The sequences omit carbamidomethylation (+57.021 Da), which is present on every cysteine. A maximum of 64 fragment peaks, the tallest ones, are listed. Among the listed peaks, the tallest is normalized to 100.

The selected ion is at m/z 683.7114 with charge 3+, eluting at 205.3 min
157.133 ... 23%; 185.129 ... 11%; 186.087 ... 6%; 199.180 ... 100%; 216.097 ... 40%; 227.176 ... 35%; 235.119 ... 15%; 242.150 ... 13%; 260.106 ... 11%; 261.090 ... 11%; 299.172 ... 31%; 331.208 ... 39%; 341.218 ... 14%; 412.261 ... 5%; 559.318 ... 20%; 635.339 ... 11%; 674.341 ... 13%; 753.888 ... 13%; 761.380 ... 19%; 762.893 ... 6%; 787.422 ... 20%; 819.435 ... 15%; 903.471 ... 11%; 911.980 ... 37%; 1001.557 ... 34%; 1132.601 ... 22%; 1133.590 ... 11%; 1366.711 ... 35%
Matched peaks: 331.208 y3, 559.318 y5, 674.341 y6, 787.422 y7, 1001.557 y9, 1132.601 y10, 635.339 y11^2, 1366.711 y12, 762.893 y14^2, 819.435 y15^2, 911.980 y17^2, 227.176 b2, 341.218 b3, 412.261 b4, 753.888 y14-H2O^2, 903.471 y17-NH3^2, 199.180 a2, 157.133 internal-AL-CO, 185.129 internal-AL, 186.087 internal-NA, 235.119 internal-PH, 242.150 internal-ALG, 299.172 internal-LNA
Candidate: LLNALGTPHMTLLDLDVGR
Confidence: 0.99
Modified residues: none; Precursor error: +1.7 ppm; Intensity explained: 85%; Bonds covered: 12 of 18; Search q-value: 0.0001; From protein: OLD protein-like TOPRIM domain-containing protein (PP_3680, Q88GP0)

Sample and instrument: Species of origin: Pseudomonas putida KT2440. The sample: strain: PaW85 (KT2440 isogenic); material: whole cells; genotype: truA deletion; medium: M9 glucose + casamino acids; time: mid-log phase. Proteolysis: trypsin. Data were collected on LTQ Orbitrap XL.